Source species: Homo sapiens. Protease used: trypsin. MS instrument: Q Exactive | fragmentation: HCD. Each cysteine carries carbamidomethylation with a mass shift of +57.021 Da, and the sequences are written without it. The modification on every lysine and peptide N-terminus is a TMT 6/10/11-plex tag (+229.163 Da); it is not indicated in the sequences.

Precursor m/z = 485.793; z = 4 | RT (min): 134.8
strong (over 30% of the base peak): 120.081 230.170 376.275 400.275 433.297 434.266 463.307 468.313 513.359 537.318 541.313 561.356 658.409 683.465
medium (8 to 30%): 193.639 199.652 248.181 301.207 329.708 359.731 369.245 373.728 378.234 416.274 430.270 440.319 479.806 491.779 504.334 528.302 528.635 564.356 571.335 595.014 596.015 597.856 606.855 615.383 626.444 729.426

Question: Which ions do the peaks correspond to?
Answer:
- y(1) +K, 376.275
- y(2) +S, 463.307
- y(3) +T, 564.356
- y(5)²⁺ +RF, 434.266
- y(6)²⁺ +D, 491.779
- y(7)²⁺ +V, 541.313
- y(8)²⁺ +I, 597.856
- b(1)²⁺ +R, 193.639
- b(4)²⁺ +VFN, 373.728
- b(5)²⁺ +I, 430.270
- b(6)²⁺ +V, 479.806
- b(7)²⁺ +D, 537.318
- b(2)-NH3, 468.313
- b(3)-NH3, 615.383
- b(4)-NH3, 729.426
- b(8)-NH3²⁺, 606.855
- imm F, 120.081
- cleaved tag, 230.170

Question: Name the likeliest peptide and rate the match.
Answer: RVFNIVDRFTSK (prob. 99%)